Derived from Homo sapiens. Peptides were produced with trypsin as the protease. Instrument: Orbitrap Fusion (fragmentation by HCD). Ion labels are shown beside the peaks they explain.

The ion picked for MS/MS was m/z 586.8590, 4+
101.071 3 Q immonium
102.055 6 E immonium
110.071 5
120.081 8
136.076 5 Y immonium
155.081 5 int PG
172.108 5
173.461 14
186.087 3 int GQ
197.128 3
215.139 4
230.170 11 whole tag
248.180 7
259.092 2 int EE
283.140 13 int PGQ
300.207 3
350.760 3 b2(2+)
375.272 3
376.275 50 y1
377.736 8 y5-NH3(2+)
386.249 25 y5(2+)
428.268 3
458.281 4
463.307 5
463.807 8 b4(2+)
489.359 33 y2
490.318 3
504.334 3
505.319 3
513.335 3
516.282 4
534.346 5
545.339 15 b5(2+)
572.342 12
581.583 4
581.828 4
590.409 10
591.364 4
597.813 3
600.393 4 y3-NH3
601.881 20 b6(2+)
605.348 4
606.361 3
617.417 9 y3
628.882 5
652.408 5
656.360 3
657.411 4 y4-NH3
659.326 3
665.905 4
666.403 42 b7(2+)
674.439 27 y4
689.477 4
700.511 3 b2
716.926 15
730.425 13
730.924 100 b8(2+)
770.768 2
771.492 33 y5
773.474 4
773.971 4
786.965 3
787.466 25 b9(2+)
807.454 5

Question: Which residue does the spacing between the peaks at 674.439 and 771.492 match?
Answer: For a gap of 97.053, the match is proline (P), with residue mass 97.053.

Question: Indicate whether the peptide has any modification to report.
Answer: Yes. To report: a TMT 6/10/11-plex tag on the N-terminus, a TMT 6/10/11-plex tag on K2, deamidation on Q4 and a TMT 6/10/11-plex tag on K14.

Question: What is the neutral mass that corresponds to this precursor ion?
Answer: It comes to 2343.407 Da, via (m/z − 1.00728) × 4.

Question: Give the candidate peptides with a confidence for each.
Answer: [TMT6plex]-LK[TMT6plex]PQ[Deamidated]YLEELPGQLK[TMT6plex]
Confidence: 95%

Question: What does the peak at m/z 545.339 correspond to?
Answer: That peak, m/z 545.339, is b5(2+): the first 5 residues (LKPQY), charge 2+.

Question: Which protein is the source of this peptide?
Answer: Glutathione S-transferase Mu 3 (GSTM3, P21266), residues 127 to 140.

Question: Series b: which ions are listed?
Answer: b2, b4, b5, b6, b7, b8 and b9.

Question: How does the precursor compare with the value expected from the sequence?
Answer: Taking 586.8578 as the calculated m/z, the error equals +2.0 ppm.